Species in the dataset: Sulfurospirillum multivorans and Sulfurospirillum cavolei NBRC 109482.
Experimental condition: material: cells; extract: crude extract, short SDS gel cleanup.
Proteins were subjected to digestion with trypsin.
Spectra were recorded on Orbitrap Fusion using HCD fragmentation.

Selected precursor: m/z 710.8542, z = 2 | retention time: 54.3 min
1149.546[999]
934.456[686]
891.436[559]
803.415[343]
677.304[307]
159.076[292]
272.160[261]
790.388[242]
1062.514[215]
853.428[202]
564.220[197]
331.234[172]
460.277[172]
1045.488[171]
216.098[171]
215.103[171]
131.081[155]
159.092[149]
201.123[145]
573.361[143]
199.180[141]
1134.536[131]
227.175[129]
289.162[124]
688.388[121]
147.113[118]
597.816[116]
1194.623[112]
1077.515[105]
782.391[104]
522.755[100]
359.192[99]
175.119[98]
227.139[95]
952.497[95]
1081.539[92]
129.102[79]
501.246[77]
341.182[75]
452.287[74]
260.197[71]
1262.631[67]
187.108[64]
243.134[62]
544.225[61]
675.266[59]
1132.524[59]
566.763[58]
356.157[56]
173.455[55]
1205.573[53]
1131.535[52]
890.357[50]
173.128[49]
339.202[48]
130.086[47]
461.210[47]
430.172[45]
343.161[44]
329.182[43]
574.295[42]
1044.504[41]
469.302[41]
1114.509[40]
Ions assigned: 1149.546: y10 | 934.456: y8 | 803.415: y7 | 159.076: b2 | 272.160: b3 | 1062.514: y9 | 331.234: y3 | 460.277: y4 | 1045.488: y9-17 | 216.098: internal SQ | 131.081: a2 | 201.123: internal IS | 573.361: y5 | 688.388: y6 | 147.113: y1 | 522.755: y9-18^2 | 359.192: b4 | 129.102: y1-18 | 341.182: b4-18 | 260.197: y2 | 1262.631: y11 | 243.134: internal IE | 1132.524: y10-17 | 566.763: y10-17^2 | 1131.535: y10-18 | 173.128: internal IS-28 | 130.086: y1-17 | 329.182: internal ISQ | 1044.504: y9-18
Proposed peptide: SAISQMDDIEALK
Certainty: secure, 99%
Mass error: +1.6 ppm
Bond coverage: 11 of 12
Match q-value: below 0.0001
Protein match: Transcription termination factor Rho (rho, A0AA86AJW6)
Residues: 438-450
Taxon: Sulfurospirillum multivorans
Precursor neutral mass: 1419.694 Da
Residues the ladder does not order: S1-A2
Likely co-fragmented peptide: VDAGWTIIC[+57.0215]NDR, 2+, precursor 710.34. Ions: 175.119: y1 | 215.103: b2 | 343.161: b4 | 564.220: y4 | 677.304: y5 | 790.388: y6 | 891.436: y7 | 1077.515: y8 | 1134.536: y9 | 1205.573: y10